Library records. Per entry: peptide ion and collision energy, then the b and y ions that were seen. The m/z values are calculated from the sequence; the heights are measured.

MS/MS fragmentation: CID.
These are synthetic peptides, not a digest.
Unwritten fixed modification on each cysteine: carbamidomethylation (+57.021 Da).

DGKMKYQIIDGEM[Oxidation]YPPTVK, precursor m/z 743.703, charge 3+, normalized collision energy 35
216.60 6 b4^2
246.18 15 y2
271.17 2 y5^2
301.15 2 b3
347.23 6 y3
352.70 4 y6^2
362.18 4 b6^2
426.22 13 y7^2
432.19 11 b4
444.28 19 y4
482.75 19 b8^2
490.74 6 y8^2
519.25 9 y9^2
539.29 38 b9^2
541.33 100 y5
560.29 9 b5
576.77 15 y10^2
596.81 45 b10^2
625.32 17 b11^2
633.31 28 y11^2
689.85 47 y12^2
704.40 57 y6
753.88 4 y13^2
763.35 23 b13^2
835.41 17 y14^2
844.89 49 b14^2
851.43 53 y7
893.41 21 b15^2
899.46 11 y15^2
964.49 43 b8
980.48 13 y8
992.46 11 b17^2
1029.03 9 y17^2
1037.50 51 y9
1042.00 23 b18^2
1057.54 4 y18^2
1077.58 26 b9
1152.52 64 y10
1192.60 13 b10
1249.62 4 b11
1265.61 15 y11
1378.69 4 y12

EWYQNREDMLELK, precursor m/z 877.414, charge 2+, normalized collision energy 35
260.20 16 y2
316.13 3 b2
374.70 9 y6^2
389.24 10 y3
439.20 1 b6^2
479.19 3 b3
502.32 12 y4
503.72 5 b7^2
561.24 4 b8^2
574.29 3 y9^2
626.76 7 b9^2
633.36 71 y5
638.32 3 y10^2
683.30 9 b10^2
719.85 12 y11^2
721.29 7 b5
747.82 11 b11^2
748.39 28 y6
804.36 18 b12^2
812.89 89 y12^2
1006.44 21 b7
1033.53 5 y8
1121.46 79 b8
1147.58 10 y9
1252.51 25 b9
1275.64 6 y10
1365.59 30 b10
1438.70 4 y11
1494.63 100 b11
1607.72 24 b12
1624.78 2 y12

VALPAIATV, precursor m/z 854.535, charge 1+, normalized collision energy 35
381.25 3 b4
403.26 2 y4
452.29 26 b5
565.37 63 b6
571.34 100 y6
636.41 86 b7
684.43 30 y7
737.46 62 b8
755.47 12 y8

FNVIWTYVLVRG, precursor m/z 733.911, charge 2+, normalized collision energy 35
232.14 9 y2
262.12 26 b2
331.21 18 y3
361.19 37 b3
444.29 28 y4
474.27 22 b4
543.36 20 y5
603.36 3 y10^2
660.35 23 b5
696.40 84 b11^2
706.42 29 y6
761.40 7 b6
807.47 40 y7
924.46 7 b7
993.55 100 y8
1023.53 15 b8
1106.64 40 y9
1136.61 18 b9
1205.70 14 y10
1235.68 18 b10